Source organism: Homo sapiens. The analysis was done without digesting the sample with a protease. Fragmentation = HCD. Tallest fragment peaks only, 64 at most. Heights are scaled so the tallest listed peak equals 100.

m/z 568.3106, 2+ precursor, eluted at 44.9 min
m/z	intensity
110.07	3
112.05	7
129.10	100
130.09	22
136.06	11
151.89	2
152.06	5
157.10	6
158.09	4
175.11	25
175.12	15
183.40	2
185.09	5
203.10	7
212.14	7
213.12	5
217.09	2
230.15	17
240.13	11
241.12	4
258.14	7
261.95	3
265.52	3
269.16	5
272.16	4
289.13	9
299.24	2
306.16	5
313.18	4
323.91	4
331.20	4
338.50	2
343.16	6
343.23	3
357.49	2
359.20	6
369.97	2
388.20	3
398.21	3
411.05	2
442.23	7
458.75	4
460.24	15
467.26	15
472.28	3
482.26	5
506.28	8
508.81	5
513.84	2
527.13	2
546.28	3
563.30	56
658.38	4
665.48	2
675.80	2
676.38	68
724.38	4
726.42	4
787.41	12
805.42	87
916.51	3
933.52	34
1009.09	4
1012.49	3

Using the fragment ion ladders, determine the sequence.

The precursor's neutral mass is 1134.607 Da, given m/z 568.3106 and charge 2+.

y series read C-terminus first; origin at water plus a proton (19.018):
y1 175.12: +156.10 = R
y2 306.16: +131.04 = M
y4 506.28: +200.12 = a gap that may be L/I + S, or T + V (this step gives no order)
y5 563.30: +57.02 = G
y6 676.38: +113.08 = L/I
y7 805.42: +129.04 = E
y8 933.52: +128.10 = K
MH+ exceeds the last y ion by 202.09, corresponding to a gap that may be A + M, or C + V, or T + T (this step gives no order)

The b series goes from the N-terminus, and its starting value is a proton (1.007):
b2 203.10: +202.09 = a gap that may be A + M, or C + V, or T + T (this step gives no order)
b3 331.20: +128.10 = K
b4 460.24: +129.04 = E

Reading, N- to C-terminus: [202.09]KELG[200.12]MR (unresolved stretches are given as masses). Each L may be isoleucine.

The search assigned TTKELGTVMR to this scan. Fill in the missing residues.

202.09 = TT (calculated 202.095)
200.12 = TV (calculated 200.116)
Total: 1134.607 Da calculated, 1134.607 Da from the precursor.

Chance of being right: 99%
Annotation: 158.09 y1-NH3; 175.11 a2; 175.12 y1; 185.09 b2-H2O; 203.10 b2; 212.14 int. TK-H2O; 230.15 int. TK; 240.13 int. KE-H2O; 258.14 int. KE; 272.16 int. LGT; 289.13 y2-NH3; 306.16 y2; 331.20 b3; 359.20 int. TKE; 388.20 y3-NH3; 442.23 b4-H2O; 458.75 y8-NH3^2; 460.24 b4; 467.26 y8^2; 472.28 int. TKEL; 506.28 y4; 563.30 y5; 676.38 y6; 787.41 y7-H2O; 805.42 y7; 933.52 y8